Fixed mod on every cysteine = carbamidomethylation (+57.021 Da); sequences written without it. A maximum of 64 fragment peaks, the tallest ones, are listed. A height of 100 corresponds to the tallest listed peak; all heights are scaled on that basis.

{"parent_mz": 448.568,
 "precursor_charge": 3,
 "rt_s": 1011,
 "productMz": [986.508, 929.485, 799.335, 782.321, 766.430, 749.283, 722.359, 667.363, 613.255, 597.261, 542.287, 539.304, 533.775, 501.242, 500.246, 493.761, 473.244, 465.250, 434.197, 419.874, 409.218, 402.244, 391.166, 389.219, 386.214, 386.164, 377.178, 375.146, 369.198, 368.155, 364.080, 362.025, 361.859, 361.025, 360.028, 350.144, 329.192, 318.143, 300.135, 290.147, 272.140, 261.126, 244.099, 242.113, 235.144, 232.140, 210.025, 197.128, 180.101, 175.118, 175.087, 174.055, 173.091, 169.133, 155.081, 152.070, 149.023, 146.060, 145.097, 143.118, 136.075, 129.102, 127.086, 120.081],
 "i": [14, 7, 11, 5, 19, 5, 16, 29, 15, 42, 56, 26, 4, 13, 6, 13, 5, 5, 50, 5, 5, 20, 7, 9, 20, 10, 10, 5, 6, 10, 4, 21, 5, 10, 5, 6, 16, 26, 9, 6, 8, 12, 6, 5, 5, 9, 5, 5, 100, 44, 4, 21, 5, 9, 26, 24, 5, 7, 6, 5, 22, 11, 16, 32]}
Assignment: IM(+15.99)PGYVQHGGIR
Conf.: 0.99
PTMs: oxidation on M2
Backbone bonds with an ion: 8 of 11
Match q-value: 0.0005
Precursor neutral mass: 1342.682 Da
Annotated peaks: 542.287 y10++ | 175.118 y1 | 667.363 y6 | 318.143 int(PGY) | 539.304 y5 | 136.075 Y immonium | 402.244 y4 | 766.430 y7 | 986.508 y9 | 493.761 y9++ | 261.126 b2 | 929.485 y8 | 361.859 y10+++ | 197.128 b2-CH4SO | 465.250 y8++ | 533.775 y10-NH3++

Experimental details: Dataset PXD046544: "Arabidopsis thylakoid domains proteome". Origin (species): Arabidopsis thaliana. The sample: strain: Col-0; genotype: wild type; material: thylakoid grana fraction. Proteins were digested with trypsin. Acquisition details: instrument Q Exactive, fragmentation HCD.